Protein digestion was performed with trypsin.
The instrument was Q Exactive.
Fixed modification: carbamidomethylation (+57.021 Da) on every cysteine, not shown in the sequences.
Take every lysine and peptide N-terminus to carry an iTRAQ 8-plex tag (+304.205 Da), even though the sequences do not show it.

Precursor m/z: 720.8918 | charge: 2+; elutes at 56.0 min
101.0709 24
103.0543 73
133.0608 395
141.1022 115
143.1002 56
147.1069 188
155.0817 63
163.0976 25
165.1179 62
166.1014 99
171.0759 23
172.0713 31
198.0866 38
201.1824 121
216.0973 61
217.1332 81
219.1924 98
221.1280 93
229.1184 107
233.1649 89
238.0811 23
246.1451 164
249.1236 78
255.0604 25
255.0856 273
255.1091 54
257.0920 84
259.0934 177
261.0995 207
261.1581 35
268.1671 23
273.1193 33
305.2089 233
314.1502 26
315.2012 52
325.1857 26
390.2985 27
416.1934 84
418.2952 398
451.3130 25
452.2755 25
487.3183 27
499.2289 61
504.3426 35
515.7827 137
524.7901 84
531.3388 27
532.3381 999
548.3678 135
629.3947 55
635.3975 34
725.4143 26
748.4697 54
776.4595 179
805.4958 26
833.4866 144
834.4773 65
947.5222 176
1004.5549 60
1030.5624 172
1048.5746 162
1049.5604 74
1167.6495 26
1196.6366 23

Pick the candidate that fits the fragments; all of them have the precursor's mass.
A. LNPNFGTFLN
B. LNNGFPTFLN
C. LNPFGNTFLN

C.

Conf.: 0.99
Peak assignments:
- 133.0608: y1
- 172.0713: int. GN
- 198.0866: int. NT-H2O
- 216.0973: int. NT
- 221.1280: int. TF-CO
- 229.1184: y2-NH3
- 233.1649: int. FL-CO
- 246.1451: y2
- 249.1236: int. TF
- 255.1091: int. GNT-H2O
- 261.1581: int. FL
- 273.1193: int. GNT
- 390.2985: a1
- 416.1934: int. NPFG
- 418.2952: b1
- 504.3426: a2
- 532.3381: b2
- 629.3947: b3
- 748.4697: a4
- 776.4595: b4
- 833.4866: b5
- 947.5222: b6
- 1030.5624: b7-H2O
- 1048.5746: b7